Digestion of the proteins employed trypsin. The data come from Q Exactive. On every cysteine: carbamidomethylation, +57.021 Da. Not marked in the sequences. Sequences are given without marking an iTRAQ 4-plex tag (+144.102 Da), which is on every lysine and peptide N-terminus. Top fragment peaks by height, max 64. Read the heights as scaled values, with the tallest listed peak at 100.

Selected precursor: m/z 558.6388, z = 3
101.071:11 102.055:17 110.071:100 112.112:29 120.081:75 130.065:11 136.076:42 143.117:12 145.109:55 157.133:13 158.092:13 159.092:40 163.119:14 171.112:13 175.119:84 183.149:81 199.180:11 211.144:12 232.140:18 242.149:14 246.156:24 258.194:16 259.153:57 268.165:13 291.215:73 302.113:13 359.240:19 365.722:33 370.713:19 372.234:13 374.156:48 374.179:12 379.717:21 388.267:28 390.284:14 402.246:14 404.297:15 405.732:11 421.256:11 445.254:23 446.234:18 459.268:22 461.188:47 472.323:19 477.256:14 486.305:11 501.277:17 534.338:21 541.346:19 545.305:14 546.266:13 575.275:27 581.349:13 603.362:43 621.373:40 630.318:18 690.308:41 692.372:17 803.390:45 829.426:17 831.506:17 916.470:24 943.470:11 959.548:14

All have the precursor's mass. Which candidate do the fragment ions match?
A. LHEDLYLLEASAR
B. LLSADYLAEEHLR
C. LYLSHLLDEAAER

The answer is C. In terms of matched b and y ions, the counts are 3 for A, 2 for B and 11 for C.

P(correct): 99%
Interpreted peaks: 175.119 y1+, 446.234 y4+, 575.275 y5+, 690.308 y6+, 803.390 y7+, 916.470 y8+, 258.194 b1+, 421.256 b2+, 534.338 b3+, 621.373 b4+, 379.717 b5++, 158.092 y1-NH3+, 603.362 b4-H2O+, 370.713 b5-H2O++, 102.055 immonium E, 110.071 immonium H, 136.076 immonium Y, 145.109 tag ion